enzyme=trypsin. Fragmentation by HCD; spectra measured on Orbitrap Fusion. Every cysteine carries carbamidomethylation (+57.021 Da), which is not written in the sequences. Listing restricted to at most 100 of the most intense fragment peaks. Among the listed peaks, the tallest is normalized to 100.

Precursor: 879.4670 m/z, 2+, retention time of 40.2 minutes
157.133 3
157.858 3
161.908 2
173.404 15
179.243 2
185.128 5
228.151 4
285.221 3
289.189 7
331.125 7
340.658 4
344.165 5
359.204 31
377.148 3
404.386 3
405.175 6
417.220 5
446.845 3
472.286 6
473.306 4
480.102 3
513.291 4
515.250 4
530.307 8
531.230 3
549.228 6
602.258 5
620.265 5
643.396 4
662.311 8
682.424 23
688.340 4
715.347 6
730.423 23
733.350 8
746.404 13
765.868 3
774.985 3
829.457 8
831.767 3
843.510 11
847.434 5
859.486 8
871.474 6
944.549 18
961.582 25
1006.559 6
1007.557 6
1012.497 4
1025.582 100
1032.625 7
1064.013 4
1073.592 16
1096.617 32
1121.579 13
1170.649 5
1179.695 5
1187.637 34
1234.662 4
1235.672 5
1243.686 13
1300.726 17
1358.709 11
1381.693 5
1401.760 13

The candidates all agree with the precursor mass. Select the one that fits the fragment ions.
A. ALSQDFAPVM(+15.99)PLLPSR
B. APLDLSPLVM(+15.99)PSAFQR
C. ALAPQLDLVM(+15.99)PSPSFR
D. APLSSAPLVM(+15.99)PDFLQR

Answer: A
Matched b and y fragment ions: 13 for A, 0 for B, 1 for C and 0 for D.

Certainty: very high, 99%
Peak identities:
157.133  a(2)
185.128  b(2)
331.125  internal SQD
344.165  internal PVM(+15.99)
359.204  y(3)
472.286  y(4)
513.291  y(9)++
515.250  b(5)
662.311  b(6)
682.424  y(6)
715.347  b(7)-H2O
733.350  b(7)
829.457  y(7)
961.582  y(9)-CH4SO
1025.582  y(9)
1096.617  y(10)
1243.686  y(11)
1358.709  y(12)